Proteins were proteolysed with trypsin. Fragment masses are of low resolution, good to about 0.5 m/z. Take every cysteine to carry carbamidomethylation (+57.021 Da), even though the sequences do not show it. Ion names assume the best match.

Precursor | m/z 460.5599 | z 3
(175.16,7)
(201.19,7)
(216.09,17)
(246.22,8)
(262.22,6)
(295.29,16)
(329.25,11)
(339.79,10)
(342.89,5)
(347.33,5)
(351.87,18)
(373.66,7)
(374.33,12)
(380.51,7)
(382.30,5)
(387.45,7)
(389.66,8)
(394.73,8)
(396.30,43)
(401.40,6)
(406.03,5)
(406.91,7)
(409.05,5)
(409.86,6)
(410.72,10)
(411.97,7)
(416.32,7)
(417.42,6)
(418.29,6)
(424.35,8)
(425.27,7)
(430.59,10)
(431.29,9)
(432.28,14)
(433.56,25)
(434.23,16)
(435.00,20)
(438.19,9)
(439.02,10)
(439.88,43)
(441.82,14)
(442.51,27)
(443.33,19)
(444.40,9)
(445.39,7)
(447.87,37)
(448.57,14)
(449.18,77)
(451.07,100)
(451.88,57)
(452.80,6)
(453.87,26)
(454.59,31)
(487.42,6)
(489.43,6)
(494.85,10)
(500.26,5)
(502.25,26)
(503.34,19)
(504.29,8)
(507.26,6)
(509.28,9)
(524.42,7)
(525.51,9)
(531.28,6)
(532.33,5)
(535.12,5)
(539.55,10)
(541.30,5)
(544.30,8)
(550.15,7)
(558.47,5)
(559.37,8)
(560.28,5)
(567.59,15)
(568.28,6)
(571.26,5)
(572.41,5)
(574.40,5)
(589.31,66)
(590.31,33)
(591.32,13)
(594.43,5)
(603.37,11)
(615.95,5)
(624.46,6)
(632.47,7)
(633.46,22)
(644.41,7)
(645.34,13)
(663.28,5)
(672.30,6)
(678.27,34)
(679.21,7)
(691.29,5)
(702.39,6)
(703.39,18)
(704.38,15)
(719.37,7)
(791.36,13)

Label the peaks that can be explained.
mz,ion
175.16,y1
246.22,y2
295.29,y5++
339.79,b5++
351.87,y6++
374.33,y3
396.30,b6++
435.00,b3
439.88,b7++
454.59,parent-H2O+++
502.25,y4
550.15,b4
589.31,y5
590.31,y5 13C
603.37,b10++ or y10-H2O++
678.27,b5
679.21,b5 13C
702.39,y6
791.36,b6

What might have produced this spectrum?
RYDDQLSQQAR (very strong)

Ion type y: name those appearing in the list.
y1, y2, y3, y4, y5 and y6.

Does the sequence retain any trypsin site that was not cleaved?
The missed-cleavage count is 1, with no cut after R1.

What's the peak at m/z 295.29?
Ion: y5++. m/z: 295.29. Corresponds to the last 5 residues (SQQAR), charge 2+.

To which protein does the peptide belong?
AAA+ ATPase domain-containing protein (A0A8W8KGB7), residues 136 to 146 (not unique: other genes encoding it, 2).